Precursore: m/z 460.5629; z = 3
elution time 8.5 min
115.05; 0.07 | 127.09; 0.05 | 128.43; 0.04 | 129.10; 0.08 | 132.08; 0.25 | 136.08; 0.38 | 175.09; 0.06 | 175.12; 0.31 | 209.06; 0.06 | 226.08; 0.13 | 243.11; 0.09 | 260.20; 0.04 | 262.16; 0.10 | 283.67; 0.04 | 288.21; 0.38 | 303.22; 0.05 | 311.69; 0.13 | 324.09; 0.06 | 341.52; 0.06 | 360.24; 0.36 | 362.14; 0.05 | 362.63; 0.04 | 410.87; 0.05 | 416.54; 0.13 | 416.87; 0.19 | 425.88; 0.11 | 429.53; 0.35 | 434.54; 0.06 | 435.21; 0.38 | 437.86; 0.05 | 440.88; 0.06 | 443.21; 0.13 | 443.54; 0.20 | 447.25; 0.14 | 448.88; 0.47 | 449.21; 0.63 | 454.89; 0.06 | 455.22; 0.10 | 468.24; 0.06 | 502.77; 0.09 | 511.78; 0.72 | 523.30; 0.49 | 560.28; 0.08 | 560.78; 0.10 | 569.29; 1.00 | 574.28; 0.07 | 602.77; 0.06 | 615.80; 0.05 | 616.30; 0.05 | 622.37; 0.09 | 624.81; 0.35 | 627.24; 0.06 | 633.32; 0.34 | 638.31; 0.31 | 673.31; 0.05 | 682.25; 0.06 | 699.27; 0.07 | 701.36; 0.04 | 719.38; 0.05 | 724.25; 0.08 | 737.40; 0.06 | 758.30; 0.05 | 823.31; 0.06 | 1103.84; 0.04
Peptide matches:
  NQDERDVYGKR [0.99]
PTMs: none | Formula: C56H90N20O21 | Theoretical neutral mass: 1378.6589 Da | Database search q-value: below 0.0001 | Source protein: 4Fe-4S dicluster domain-containing protein (C3Y92_16345, A0A4P6HNS0) | Position in protein: 152-162 | Neutral mass: 1378.667 Da
Matched peaks: immonium Y = 136.08 | y(1) = 175.12 | b(2)-17 = 226.08 | b(2) = 243.11 | y(4)^2+ = 262.16 | y(2) = 303.22 | y(5)^2+ = 311.69 | y(8)^3+ = 341.52 | y(3) = 360.24 | y(7)^2+ = 447.25 | prec-17^3+ = 454.89 | y(8)-18^2+ = 502.77 | y(8)^2+ = 511.78 | y(4) = 523.30 | y(9)-18^2+ = 560.28 | y(9)-17^2+ = 560.78 | y(9)^2+ = 569.29 | y(5) = 622.37 | y(10)-17^2+ = 624.81 | y(10)^2+ = 633.32 | y(6)-18 = 719.38 | y(6) = 737.40 | b(6) = 758.30

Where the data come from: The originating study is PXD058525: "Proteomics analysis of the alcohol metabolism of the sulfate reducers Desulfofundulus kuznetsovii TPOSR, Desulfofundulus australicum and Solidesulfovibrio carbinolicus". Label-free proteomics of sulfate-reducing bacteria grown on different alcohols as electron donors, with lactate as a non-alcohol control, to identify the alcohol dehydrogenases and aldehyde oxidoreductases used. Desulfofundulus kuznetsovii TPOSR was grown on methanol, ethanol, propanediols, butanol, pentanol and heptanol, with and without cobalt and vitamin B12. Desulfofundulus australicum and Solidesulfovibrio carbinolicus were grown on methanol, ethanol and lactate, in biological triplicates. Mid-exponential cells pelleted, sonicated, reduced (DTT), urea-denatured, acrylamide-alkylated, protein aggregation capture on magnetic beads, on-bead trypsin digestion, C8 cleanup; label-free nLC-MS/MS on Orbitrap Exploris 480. Conditions of this sample: material: cells; genotype: wild type; treatment: electron donor: methanol; dose: 20 mM; medium: sulfate basal medium with cobalt and vitamin B12; time: mid-exponential phase. Digestion was done with trypsin. Spectra were acquired by HCD fragmentation; the instrument was Orbitrap Exploris 480.